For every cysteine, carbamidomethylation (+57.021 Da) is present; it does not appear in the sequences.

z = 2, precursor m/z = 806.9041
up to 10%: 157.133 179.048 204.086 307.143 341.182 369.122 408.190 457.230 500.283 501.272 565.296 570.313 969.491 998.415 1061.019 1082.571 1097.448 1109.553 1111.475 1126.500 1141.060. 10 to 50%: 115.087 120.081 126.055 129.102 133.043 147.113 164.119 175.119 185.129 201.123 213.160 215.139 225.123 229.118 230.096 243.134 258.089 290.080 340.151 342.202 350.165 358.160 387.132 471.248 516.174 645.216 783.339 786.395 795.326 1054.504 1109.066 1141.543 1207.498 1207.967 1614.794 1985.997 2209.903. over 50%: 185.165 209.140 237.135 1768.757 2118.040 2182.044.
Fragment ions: 120.081 = F immonium, 129.102 = y1-H2O, 147.113 = y1, 157.133 = a2, 185.129 = b2, 341.182 = b4-H2O, 565.296 = y5, 1054.504 = y10, 1141.543 = y11
First choice: IASSLSSETTAAAEFK (confidence 0.75); or something else (confidence 0.25)
Precursor neutral mass: 1611.794 Da

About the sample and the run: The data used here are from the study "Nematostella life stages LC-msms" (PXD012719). Species: Nematostella vectensis. The protein sample was treated with trypsin for digestion. MS instrument: Q Exactive. Peaks come from MaxQuant's processed lists, in which most multiply charged fragments are given as 1+.